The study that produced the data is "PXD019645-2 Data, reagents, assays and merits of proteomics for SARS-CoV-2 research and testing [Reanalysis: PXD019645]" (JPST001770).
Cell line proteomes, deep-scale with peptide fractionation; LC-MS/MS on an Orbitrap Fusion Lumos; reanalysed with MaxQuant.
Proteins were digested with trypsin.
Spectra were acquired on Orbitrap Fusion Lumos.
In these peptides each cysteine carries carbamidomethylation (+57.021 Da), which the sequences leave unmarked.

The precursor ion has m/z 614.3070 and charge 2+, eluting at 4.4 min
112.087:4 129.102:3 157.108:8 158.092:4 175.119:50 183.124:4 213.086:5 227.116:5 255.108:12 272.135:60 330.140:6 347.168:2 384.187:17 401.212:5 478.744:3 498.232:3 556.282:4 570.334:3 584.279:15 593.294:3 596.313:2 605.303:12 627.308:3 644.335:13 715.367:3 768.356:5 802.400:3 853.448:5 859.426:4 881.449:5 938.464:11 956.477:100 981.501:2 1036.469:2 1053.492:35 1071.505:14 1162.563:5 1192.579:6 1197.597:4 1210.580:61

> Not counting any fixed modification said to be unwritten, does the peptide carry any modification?
No, none to report.

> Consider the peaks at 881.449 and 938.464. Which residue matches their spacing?
Gap 57.015: glycine (G), residue mass 57.021.

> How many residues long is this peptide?
A total of 12 residues.

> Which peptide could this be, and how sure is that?
RDPGSAPSLGDR, probability 0.99

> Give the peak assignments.
175.119 is y(1), 347.168 is y(3), 644.335 is y(6), 715.367 is y(7), 802.400 is y(8), 859.426 is y(9), 956.477 is y(10), 478.744 is y(10)²⁺, 1071.505 is y(11), 272.135 is b(2), 584.279 is b(6), 768.356 is b(8), 881.449 is b(9), 938.464 is b(10), 1053.492 is b(11), 157.108 is y(1)-H2O, 158.092 is y(1)-NH3, 330.140 is y(3)-NH3, 627.308 is y(6)-NH3, 255.108 is b(2)-NH3, 1036.469 is b(11)-NH3, 556.282 is a(6), 853.448 is a(9), 605.303 is prec-H2O²⁺, 213.086 is internal DP, 112.087 is imm R-NH3

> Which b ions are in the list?
b2, b6, b8, b9, b10 and b11.

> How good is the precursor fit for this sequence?
Against the calculated m/z of 614.3075, the error is -0.7 ppm.

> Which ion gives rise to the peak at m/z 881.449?
The m/z 881.449 peak is b(9), meaning the first 9 residues (RDPGSAPSL), charge 1+.

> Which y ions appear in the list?
y1, y3, y6, y7, y8, y9, y10 and y11.